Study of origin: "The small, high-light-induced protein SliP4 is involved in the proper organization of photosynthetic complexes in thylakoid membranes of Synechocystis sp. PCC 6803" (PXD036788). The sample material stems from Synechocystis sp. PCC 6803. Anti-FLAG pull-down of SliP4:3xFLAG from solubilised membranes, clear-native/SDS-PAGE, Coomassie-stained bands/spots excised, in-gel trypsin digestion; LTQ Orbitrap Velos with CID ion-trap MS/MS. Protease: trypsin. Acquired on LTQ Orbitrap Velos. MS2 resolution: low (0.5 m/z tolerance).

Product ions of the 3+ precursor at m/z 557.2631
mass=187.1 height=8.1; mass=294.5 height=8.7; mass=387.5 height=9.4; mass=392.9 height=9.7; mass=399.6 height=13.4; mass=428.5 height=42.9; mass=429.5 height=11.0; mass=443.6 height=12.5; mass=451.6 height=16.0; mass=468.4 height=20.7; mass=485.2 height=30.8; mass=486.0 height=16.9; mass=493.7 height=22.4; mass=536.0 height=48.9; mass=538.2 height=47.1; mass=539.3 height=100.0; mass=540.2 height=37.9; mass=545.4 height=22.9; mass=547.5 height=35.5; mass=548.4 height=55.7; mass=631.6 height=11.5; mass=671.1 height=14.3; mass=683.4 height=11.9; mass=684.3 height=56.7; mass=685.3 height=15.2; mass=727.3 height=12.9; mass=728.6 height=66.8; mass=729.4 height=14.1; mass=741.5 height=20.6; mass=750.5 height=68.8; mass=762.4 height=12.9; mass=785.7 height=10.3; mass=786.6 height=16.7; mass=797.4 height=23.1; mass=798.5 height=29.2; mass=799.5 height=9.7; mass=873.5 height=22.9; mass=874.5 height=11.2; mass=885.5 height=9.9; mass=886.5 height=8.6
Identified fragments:
684.3 → y5
797.4 → y6 +L
750.5 → y14^2+
873.5 → b10
631.6 → b13^2+ +LQM(ox)
762.4 → b15^2+ +DM(ox)
741.5 → y14-18^2+
683.4 → b8-18
392.9 → b9-18^2+
428.5 → b10-18^2+
485.2 → y8^2+ or b11-18^2+
685.3 → y5 iso1
874.5 → b10 iso1
Sequence: VAGTDSGITALQM(ox)DM(ox)K - 90%
Elemental formula: C67H116N18O27S2; Mass error: -1.4 ppm; Share of listed intensity explained: 33%; Bonds covered: 5 of 15; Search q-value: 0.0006; Protein match: Polyribonucleotide nucleotidyltransferase (pnp, P72659); Location: 506-521; Taxon: Synechocystis sp.; Observed mass: 1668.767 Da